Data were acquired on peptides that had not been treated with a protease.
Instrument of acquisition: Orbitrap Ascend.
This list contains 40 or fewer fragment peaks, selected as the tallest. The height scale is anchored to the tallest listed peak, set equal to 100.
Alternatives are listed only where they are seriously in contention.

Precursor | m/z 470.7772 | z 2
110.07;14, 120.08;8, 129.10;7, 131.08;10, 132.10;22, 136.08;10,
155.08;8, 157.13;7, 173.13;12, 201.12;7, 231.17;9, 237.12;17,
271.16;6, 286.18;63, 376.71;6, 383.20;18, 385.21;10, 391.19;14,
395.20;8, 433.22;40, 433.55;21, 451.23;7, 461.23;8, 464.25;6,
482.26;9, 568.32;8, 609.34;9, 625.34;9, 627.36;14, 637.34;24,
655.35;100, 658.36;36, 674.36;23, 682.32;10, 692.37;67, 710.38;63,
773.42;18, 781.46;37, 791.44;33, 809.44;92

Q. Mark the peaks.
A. 132.10: y1 +L | 231.17: y2 +V | 395.20: b3 +KEH | 609.34: b5 +LT | 710.38: b6 +T | 692.37: b6-H2O | 791.44: b7-H2O | 110.07: imm. H

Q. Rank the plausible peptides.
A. KEHLTTVL
Confidence: high, 90%
Competing matches: KTHIETVI (very low, 5%)
The fragments do not clearly separate these candidates.

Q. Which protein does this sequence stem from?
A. Origin recognition complex subunit 3 (ORC3, Q9UBD5), residues 282 to 289.